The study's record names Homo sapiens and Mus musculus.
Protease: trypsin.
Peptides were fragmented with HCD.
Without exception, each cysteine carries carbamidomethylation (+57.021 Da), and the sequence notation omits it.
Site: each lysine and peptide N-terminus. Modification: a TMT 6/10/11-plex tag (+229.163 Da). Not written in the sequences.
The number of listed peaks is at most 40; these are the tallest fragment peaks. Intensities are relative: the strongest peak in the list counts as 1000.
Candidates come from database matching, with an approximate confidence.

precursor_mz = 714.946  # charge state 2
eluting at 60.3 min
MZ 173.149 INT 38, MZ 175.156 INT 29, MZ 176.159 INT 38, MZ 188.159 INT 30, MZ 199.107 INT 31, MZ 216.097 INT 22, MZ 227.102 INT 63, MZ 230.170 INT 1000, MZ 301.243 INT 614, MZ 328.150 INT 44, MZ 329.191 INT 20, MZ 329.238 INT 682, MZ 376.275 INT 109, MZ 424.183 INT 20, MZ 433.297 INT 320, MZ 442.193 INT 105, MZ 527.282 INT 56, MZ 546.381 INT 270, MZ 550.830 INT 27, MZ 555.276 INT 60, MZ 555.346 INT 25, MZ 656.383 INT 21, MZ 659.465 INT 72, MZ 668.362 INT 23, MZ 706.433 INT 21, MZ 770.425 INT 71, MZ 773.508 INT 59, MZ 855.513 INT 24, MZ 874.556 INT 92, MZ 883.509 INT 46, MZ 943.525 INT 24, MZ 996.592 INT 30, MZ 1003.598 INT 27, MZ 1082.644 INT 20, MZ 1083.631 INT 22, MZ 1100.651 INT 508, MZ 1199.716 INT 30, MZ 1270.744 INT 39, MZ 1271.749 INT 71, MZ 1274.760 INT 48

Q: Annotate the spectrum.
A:
199.107  internal-PE-CO
216.097  internal-TN
227.102  internal-PE
230.170  cleaved tag
301.243  a(1)
328.150  internal-PET
329.238  b(1)
376.275  y(1)
433.297  y(2)
442.193  internal-PETN
546.381  y(3)
550.830  y(8)(2+)
555.276  internal-PETNI
656.383  b(4)
659.465  y(4)
668.362  internal-PETNIL
706.433  parent-NH3(2+)
770.425  b(5)
773.508  y(5)
855.513  a(6)
874.556  y(6)
883.509  b(6)
996.592  b(7)
1003.598  y(7)
1082.644  y(8)-H2O
1083.631  y(8)-NH3
1100.651  y(8)

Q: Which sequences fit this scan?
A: VPETNILGK
Match probability: 0.99

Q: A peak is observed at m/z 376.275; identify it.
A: m/z 376.275 = y(1); the last residue (K), charge 1+.